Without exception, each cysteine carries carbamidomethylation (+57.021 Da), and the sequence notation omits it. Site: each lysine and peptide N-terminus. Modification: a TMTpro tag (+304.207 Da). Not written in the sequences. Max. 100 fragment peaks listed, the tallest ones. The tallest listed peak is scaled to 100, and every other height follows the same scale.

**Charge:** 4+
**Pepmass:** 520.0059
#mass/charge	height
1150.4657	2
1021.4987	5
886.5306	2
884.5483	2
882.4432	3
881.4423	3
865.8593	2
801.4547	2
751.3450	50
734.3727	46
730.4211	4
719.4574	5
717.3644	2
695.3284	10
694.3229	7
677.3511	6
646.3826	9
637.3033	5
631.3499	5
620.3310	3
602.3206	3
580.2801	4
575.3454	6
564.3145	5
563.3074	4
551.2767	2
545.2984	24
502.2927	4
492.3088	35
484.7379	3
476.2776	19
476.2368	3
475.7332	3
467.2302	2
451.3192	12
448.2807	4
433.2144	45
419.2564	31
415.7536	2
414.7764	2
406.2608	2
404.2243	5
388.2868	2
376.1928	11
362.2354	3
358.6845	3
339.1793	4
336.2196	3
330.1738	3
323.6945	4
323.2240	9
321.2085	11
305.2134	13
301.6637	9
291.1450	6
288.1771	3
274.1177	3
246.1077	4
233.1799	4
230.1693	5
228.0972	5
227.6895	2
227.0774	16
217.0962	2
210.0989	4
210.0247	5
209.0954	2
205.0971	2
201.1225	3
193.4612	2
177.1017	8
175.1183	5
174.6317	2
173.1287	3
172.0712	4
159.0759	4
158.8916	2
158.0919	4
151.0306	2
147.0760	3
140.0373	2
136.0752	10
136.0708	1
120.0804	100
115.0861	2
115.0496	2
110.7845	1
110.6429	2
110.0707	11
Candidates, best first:
- GGGSGGGFSASSLGGGFGGGSR, probability 0.99
Modifications: only the fixed ones; Calculated mass: 2075.9945 Da; Share of listed intensity explained: 62%; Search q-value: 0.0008; Source protein: Keratin, type I cytoskeletal 9 (KRT9, P35527); Taxon: Homo sapiens; Observed mass: 2075.994 Da
Explained peaks:
115.05: int(GG)
120.08: Imm-F
158.09: y1-NH3
159.08: int(SA)
172.07: int(GGG)
173.13: int(SL-CO)
175.12: y1
177.10: int(GF-CO)
201.12: int(SL)
205.10: int(GF)
228.10: int(SAS-H2O)
246.11: int(SAS)
305.21: tag ion
362.24: b1
376.19: y4
419.26: b2
433.21: y5
448.28: a3
467.23: y11-H2O++
476.24: y11++
476.28: b3
545.30: b4-H2O
563.31: b4
580.28: y6
602.32: b5-H2O
620.33: b5
637.30: y7
677.35: b6
694.32: y8
734.37: b7
751.35: y9
881.44: b8
1021.50: b10-H2O

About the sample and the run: The sample was prepared from Rattus norvegicus. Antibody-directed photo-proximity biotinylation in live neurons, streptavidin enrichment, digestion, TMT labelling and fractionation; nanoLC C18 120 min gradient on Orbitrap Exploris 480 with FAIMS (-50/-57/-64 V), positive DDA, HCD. Sample conditions: material: primary neurons. The proteins were cleaved with trypsin. Analysis was carried out on Orbitrap Exploris 480. Where isotope peaks gave a fragment's charge, it was converted to its singly charged m/z.